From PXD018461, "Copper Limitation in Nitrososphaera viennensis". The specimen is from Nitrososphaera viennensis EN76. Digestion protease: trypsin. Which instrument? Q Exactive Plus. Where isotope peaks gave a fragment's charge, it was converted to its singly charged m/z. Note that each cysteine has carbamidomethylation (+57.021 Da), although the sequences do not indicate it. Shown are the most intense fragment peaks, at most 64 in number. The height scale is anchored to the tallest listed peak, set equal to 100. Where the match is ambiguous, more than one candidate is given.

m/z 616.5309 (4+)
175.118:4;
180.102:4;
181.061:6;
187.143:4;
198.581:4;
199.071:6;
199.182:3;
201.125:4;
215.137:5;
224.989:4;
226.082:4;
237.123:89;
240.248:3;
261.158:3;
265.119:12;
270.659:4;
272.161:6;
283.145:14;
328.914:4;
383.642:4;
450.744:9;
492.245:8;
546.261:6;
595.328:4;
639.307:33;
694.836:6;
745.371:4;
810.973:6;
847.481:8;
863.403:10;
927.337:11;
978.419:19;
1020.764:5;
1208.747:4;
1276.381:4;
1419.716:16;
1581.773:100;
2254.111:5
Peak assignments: 226.082 -> b2-NH3; 261.158 -> y2; 492.245 -> y5; 546.261 -> y10²⁺; 639.307 -> y6; 694.836 -> y13-H2O²⁺; 863.403 -> y8; 927.337 -> b9-NH3; 978.419 -> y9
Hits:
  QNGDNKGDDIESVLDSHFGSSNK | fairly confident, 90%
Modifications: none; Theoretical neutral mass: 2462.0946 Da; Error: -0.0 ppm; Bonds covered: 6 of 22; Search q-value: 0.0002; Protein match: CARDB domain-containing protein (NVIE_028570, A0A060HUM0); Order not shown by the fragments: Q1-V13, S16-H17, G19-S21, N22-K23